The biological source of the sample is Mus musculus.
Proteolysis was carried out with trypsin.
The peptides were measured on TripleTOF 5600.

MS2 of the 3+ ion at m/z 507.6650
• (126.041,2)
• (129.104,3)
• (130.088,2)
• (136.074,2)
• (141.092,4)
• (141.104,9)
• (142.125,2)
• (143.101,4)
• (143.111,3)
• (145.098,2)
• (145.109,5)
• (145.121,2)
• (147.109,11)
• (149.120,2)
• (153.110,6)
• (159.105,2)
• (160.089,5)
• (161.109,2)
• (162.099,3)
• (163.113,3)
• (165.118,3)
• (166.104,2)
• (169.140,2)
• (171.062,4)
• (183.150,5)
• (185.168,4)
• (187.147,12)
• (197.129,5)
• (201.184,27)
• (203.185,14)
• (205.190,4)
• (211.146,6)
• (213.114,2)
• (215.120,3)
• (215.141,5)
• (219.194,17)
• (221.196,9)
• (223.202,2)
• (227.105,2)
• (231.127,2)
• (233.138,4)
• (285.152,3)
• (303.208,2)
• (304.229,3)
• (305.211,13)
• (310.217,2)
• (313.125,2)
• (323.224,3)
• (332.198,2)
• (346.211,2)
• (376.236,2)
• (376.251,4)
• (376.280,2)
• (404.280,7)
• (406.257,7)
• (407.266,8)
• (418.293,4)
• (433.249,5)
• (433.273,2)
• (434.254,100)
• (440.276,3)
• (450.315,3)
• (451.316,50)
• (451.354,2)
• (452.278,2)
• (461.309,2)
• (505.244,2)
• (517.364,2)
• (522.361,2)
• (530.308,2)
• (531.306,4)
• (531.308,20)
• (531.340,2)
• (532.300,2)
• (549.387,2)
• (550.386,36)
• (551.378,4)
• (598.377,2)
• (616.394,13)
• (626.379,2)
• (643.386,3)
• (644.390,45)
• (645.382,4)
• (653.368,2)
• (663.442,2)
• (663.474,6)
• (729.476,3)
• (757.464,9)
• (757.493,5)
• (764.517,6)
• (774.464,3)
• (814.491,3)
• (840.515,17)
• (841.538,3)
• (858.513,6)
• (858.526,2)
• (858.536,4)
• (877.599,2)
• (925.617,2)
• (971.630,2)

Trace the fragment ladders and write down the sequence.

Neutral mass 1519.973 Da (precursor m/z 507.6650, 3+).

y ladder (C-terminus first), start = water + proton (19.018):
y1 451.316: +432.298 = K(+304.21)
y2 550.386: +99.070 = V
y3 663.474: +113.088 = L/I
y4 764.517: +101.043 = T
y5 877.599: +113.082 = L/I
Step from the final y ion to the whole peptide (MH+): 643.38 = residues left unassigned

b series from the N-terminal end, starting value H+ (1.007):
b1 434.254: +433.247 = E with the terminal +304.21
b2 531.308: +97.054 = P
b3 644.390: +113.082 = L/I
b5 858.526: +214.136 = possibly L/I + T (order not shown)
The gap from the last b ion to the whole peptide (MH+, less water) is 644.44, which corresponds to residues left unassigned

Sequence matched: (+304.21)-EPLLTLVK(+304.21) (theoretical mass 1519.980 Da). The ladders do not distinguish L from I.

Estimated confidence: very strong
Annotation: 305.211 is tag ion, 406.257 is a1, 434.254 is b1, 451.316 is y1, 531.308 is b2, 550.386 is y2, 616.394 is a3, 626.379 is b3-H2O, 644.390 is b3, 663.474 is y3, 764.517 is y4, 840.515 is b5-H2O, 858.526 is b5, 877.599 is y5